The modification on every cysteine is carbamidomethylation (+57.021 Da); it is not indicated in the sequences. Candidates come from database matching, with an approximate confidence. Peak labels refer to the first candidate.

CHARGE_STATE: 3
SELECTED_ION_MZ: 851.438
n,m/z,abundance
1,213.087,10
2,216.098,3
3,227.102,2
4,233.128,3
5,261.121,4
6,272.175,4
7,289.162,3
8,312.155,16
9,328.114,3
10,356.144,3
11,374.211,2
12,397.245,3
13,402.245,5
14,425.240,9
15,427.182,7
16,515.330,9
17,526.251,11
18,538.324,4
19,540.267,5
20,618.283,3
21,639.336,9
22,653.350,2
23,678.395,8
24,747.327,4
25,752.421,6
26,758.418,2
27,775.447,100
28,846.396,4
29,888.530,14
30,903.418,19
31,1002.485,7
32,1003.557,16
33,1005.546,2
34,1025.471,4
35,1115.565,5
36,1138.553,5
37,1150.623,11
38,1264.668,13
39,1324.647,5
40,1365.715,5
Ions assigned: 213.087 DP internal | 216.098 NT internal | 233.128 PY-CO internal | 261.121 PY internal | 289.162 y2 | 312.155 b3 | 328.114 DPD internal | 402.245 y3 | 425.240 PDVI internal | 427.182 b4 | 515.330 y4 | 526.251 b5 | 538.324 PDVII internal | 639.336 b6 | 678.395 y5 | 752.421 b7 | 758.418 y6-NH3 | 775.447 y6 | 888.530 y7 | 1003.557 y8 | 1150.623 y9 | 1264.668 y10 | 1365.715 y11
Peptide call: VDPDVIIGYNTTNFDIPYLLNR
Confidence: confident, 99%
PTMs: none | Formula: C117H178N28O36 | Theoretical neutral mass: 2551.2959 Da | Backbone bonds with an ion: 15 of 21 | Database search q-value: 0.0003 | Species: Saccharomyces cerevisiae | Precursor neutral mass: 2551.292 Da | Order not fixed by the main ion series: V1-P3, G8-T11, N21-R22

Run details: The origin of the sample is Saccharomyces cerevisiae. The study asks whether structural motifs in yeast nucleoporins drive co-translational assembly of nuclear pore subcomplexes. Quantitative mass spectrometry of StrepII-tagged Nsp1 pull-downs compared complex composition between Nup57 wild-type and Nup57 mutant strains (alpha-beta domain deletion and CCS1 chimeras with Nup82). Experimental condition: material: affinity pull-down eluate. Digestion: trypsin. The measurements were made on Orbitrap Fusion Lumos. The peak lists were processed by MaxQuant, which moves fragments of known charge to their 1+ m/z.